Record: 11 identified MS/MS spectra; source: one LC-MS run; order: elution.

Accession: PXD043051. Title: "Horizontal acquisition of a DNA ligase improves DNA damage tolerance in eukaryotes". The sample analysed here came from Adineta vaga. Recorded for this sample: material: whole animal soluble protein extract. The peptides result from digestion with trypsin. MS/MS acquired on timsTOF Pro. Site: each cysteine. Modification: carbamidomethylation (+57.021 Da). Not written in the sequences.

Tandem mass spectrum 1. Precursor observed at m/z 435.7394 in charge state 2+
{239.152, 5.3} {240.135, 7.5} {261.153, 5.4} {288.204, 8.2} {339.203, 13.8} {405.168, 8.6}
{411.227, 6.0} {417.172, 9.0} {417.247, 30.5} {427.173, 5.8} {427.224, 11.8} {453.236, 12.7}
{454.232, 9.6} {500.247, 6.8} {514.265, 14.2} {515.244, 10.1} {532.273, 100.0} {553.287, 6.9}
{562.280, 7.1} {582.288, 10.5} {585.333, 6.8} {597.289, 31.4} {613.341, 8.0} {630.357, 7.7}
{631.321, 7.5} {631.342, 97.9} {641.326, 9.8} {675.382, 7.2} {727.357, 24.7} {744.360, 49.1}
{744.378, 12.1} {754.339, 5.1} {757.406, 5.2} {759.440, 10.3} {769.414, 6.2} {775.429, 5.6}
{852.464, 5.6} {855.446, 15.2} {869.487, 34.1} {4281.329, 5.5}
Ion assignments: 240.14 (b2), 288.20 (y2), 339.20 (b3), 417.25 (y3), 427.22 (precursor-17^2), 454.23 (b4), 514.27 (y4-18), 515.24 (y4-17), 532.27 (y4), 631.34 (y5), 759.44 (y6)
Top candidate: [-17.0265]-QKVDELR - 95%

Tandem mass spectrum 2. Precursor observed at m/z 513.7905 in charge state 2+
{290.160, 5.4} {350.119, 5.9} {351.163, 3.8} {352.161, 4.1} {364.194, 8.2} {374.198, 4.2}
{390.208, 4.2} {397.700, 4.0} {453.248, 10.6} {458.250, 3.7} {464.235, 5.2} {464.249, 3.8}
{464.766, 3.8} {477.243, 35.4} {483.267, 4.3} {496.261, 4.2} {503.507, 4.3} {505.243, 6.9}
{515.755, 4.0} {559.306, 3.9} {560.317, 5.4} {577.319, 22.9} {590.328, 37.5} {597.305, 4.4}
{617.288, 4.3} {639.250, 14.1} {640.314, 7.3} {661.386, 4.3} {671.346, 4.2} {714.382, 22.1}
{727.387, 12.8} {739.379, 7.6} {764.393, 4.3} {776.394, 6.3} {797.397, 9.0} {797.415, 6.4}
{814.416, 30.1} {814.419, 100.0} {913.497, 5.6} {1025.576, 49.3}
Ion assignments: 364.19 (y7^2), 390.21 (y4), 477.24 (y5), 590.33 (y6), 727.39 (y7), 797.40 (y8-17), 814.42 (y8), 913.50 (y9)
Top candidate: LVSHLSGGTR - 98%

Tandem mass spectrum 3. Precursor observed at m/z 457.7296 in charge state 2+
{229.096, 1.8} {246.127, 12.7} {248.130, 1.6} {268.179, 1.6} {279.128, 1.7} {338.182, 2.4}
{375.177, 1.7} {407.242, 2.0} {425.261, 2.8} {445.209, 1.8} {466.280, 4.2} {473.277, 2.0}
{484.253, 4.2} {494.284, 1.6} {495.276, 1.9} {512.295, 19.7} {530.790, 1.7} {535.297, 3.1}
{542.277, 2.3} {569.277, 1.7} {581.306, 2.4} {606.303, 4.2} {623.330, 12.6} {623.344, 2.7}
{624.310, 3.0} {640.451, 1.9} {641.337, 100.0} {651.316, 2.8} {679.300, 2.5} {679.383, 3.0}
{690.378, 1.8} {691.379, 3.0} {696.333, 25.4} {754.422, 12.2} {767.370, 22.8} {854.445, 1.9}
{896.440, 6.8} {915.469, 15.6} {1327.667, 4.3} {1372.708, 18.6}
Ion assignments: 246.13 (a2), 338.18 (internal SLH), 375.18 (a3), 425.26 (y3), 494.28 (y4-18), 495.28 (y4-17), 512.30 (y4), 623.33 (y5-18), 624.31 (y5-17), 641.34 (y5), 754.42 (y6)
Top candidate: CIESLHR - 90%

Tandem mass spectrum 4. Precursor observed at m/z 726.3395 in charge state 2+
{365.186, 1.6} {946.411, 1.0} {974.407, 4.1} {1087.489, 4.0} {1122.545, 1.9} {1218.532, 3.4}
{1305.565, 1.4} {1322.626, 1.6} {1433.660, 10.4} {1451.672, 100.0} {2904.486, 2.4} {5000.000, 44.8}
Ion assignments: 365.19 (y3), 946.41 (a9), 974.41 (b9), 1087.49 (b10), 1218.53 (b11), 1305.57 (b12), 1322.63 (y12), 1451.67 (precursor)
Top candidate: EAAEDCARAIMSK - 90%

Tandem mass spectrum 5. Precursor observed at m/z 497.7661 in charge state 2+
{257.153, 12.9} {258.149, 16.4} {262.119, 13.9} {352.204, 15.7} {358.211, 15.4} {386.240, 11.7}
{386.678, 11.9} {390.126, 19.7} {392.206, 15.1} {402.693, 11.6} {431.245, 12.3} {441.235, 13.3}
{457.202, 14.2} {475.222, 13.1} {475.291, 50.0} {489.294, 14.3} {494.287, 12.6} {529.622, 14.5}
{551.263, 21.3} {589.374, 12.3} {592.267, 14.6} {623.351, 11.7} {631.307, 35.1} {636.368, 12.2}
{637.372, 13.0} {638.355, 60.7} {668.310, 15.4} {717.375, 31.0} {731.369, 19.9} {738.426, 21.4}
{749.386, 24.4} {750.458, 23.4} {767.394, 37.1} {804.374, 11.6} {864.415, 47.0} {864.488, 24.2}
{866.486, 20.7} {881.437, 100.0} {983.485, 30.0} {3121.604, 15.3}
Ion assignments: 258.15 (y2-17), 475.29 (y4), 638.36 (y5), 749.39 (y6-18), 767.39 (y6), 864.42 (y7-17), 881.44 (y7)
Top candidate: LNEYSIQK - 95%

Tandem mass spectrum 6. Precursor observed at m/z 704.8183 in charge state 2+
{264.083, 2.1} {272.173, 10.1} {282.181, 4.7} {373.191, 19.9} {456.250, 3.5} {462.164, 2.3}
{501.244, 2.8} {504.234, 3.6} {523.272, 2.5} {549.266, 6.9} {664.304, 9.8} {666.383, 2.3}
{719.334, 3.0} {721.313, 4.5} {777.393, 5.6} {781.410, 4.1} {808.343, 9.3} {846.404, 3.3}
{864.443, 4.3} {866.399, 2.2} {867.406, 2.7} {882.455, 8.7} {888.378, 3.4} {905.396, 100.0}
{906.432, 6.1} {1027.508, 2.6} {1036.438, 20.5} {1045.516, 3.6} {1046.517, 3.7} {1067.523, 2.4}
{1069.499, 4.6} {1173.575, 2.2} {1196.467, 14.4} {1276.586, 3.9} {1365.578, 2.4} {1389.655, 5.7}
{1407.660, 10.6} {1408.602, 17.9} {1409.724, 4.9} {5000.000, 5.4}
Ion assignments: 373.19 (b3), 504.23 (b4), 549.27 (y5), 721.31 (y7), 808.34 (y8), 888.38 (y9-17), 905.40 (y9), 1036.44 (y10), 1196.47 (y11)
Top candidate: VLCMPSGDADTSR - 98%

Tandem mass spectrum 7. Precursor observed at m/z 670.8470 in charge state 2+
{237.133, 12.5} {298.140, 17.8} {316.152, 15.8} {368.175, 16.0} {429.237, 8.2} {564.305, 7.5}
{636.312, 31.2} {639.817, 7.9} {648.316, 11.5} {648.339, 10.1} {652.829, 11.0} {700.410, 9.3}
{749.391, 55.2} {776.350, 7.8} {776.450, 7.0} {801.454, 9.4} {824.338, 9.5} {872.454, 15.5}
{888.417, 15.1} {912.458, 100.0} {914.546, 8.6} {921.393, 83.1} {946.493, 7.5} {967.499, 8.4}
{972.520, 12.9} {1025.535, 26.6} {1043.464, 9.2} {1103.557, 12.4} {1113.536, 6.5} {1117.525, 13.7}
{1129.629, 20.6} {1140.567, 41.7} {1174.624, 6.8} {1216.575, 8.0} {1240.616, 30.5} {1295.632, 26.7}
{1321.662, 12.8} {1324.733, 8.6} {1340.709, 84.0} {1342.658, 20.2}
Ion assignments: 298.14 (b3-18), 316.15 (b3), 429.24 (b4), 636.31 (y5), 749.39 (y6), 912.46 (y7), 1025.54 (y8), 1140.57 (y9)
Top candidate: VTDIYLNFAER - 95%

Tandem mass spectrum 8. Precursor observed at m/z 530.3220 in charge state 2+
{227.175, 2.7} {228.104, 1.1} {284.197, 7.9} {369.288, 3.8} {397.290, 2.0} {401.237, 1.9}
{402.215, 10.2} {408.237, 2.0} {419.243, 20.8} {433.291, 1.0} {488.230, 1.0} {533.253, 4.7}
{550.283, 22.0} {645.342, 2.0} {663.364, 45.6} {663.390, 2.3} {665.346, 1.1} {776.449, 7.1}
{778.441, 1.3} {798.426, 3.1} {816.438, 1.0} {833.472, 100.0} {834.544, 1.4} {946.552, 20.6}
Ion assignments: 227.18 (b2), 284.20 (b3), 402.22 (y3-17), 419.24 (y3), 533.25 (y4-17), 550.28 (y4), 663.36 (y5), 776.45 (y6), 816.44 (y7-17), 833.47 (y7), 946.55 (y8)
Top candidate: LLGLLMPFR - 98%

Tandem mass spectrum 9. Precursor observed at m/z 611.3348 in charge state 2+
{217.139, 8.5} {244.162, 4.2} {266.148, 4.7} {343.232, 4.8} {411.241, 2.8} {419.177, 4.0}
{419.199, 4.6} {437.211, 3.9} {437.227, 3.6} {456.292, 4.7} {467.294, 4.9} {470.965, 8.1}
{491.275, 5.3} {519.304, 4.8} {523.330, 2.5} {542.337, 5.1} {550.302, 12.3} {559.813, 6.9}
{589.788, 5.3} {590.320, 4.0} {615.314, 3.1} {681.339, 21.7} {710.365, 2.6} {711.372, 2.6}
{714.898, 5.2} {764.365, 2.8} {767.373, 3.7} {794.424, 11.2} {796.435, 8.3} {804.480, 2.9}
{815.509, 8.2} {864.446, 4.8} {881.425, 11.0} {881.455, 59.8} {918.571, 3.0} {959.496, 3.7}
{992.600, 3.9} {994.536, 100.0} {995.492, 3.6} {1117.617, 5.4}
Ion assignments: 419.20 (y3-18), 437.21 (y3), 523.33 (b5-18), 550.30 (y4), 681.34 (y5), 794.42 (y6), 881.46 (y7), 994.54 (y8)
Top candidate: NILSLMLFDR - 95%

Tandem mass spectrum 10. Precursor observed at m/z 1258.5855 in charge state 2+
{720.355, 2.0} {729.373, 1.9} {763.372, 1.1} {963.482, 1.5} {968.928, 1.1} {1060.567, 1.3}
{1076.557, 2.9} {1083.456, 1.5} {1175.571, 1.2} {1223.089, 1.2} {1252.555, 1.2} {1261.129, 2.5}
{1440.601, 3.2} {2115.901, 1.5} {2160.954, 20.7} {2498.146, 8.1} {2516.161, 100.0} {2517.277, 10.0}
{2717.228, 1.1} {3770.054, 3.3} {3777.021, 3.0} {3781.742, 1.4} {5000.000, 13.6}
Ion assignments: 729.37 (b6), 963.48 (b8), 1076.56 (b9), 1083.46 (y8), 1440.60 (y11), 2160.95 (y17), 2516.16 (precursor)
Top candidate: ELIPEFFSLPEMFTNCNHYK - 90%

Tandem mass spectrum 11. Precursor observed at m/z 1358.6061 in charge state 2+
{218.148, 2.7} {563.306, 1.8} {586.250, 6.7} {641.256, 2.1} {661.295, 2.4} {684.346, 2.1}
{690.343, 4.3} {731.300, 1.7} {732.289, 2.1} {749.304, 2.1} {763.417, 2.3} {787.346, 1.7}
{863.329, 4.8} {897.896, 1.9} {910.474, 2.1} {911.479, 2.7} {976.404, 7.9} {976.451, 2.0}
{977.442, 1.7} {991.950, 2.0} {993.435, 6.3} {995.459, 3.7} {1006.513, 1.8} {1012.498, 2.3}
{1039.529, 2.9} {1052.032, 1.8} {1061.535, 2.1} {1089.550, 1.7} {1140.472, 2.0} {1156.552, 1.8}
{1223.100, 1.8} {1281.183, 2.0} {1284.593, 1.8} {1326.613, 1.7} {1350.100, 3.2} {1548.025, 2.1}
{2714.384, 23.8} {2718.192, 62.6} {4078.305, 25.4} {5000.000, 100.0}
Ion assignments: 586.25 (b5), 731.30 (b6-18), 732.29 (b6-17), 749.30 (b6), 863.33 (b7-17), 910.47 (y7), 976.40 (b8-17), 993.44 (b8), 1039.53 (y8), 1284.59 (y10), 1350.10 (precursor-17^2)
Top candidate: EDNNLYMIFEYMNENLYELMK - 90%